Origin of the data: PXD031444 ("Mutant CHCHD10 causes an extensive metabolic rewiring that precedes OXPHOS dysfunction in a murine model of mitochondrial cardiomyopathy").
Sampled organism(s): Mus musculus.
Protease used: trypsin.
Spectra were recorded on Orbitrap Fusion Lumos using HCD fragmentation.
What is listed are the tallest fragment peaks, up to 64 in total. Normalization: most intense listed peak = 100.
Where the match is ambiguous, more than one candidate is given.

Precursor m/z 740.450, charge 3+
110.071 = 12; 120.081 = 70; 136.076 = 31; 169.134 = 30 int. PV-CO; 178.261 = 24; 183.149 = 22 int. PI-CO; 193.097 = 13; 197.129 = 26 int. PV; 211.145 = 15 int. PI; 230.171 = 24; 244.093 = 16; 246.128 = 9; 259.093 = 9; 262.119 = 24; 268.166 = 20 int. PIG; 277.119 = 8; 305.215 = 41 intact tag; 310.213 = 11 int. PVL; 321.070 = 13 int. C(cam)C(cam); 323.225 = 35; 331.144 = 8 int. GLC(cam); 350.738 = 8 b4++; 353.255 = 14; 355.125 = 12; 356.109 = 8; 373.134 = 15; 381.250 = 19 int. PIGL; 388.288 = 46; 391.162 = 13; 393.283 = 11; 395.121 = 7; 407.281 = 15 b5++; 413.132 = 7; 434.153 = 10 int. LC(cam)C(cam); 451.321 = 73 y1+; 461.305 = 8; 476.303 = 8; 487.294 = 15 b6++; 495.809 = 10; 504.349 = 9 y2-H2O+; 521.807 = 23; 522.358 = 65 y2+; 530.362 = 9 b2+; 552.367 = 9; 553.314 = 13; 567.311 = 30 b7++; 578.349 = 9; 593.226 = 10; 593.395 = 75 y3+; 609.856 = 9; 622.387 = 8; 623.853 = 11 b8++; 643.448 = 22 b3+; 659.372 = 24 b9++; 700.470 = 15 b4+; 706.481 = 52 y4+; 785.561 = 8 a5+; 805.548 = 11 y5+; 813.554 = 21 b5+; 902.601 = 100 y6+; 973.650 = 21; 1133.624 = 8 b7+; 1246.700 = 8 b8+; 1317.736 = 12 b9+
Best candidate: K(tmtpro)PIGLC(cam)C(cam)IAPVLAAK(tmtpro), probability 80%; or (tmtpro)-KPIGLC(cam)C(cam)IAPVLAAK(tmtpro), probability 20%
The site of the modification is ambiguous.
Protein match: Glutamine amidotransferase-like class 1 domain-containing protein 3, mitochondrial (Gatd3, Q9D172); Location: 169-183; Neutral mass: 2218.328 Da